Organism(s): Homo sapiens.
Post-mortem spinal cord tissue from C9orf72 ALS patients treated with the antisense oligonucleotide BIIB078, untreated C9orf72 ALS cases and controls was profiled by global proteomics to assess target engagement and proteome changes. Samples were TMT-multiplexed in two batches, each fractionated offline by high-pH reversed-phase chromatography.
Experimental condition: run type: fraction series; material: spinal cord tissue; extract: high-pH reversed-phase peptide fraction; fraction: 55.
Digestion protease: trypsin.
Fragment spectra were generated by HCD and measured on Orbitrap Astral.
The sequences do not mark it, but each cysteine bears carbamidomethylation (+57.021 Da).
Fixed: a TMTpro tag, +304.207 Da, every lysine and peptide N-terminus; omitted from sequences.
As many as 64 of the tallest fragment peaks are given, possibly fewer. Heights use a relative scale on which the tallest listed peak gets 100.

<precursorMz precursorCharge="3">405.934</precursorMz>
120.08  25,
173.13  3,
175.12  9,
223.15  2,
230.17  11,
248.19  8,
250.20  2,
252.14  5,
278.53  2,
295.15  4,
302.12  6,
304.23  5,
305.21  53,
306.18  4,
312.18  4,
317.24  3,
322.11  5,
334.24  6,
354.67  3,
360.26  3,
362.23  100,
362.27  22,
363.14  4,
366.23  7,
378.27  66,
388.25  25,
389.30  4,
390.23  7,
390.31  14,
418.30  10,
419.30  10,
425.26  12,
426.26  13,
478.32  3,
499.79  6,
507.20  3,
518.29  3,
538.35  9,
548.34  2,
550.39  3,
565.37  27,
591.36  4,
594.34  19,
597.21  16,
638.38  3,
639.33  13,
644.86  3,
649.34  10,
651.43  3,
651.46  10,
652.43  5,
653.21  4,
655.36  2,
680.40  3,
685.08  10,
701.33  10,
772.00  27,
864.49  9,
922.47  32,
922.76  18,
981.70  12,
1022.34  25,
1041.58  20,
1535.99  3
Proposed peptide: LFILIHR (99%)
Monoisotopic mass: 1214.7824 Da; Explained intensity: 22%; From protein: Lysosomal-trafficking regulator (LYST, Q99698); Location: 3336-3342; Species: Homo sapiens
Matched peaks: 175.12 is y1 | 312.18 is y2 | 425.26 is y3 | 538.35 is y4 | 651.43 is y5 | 418.30 is b1 | 565.37 is b2 | 295.15 is y2-NH3 | 390.31 is a1 | 120.08 is imm F | 305.21 is tag ion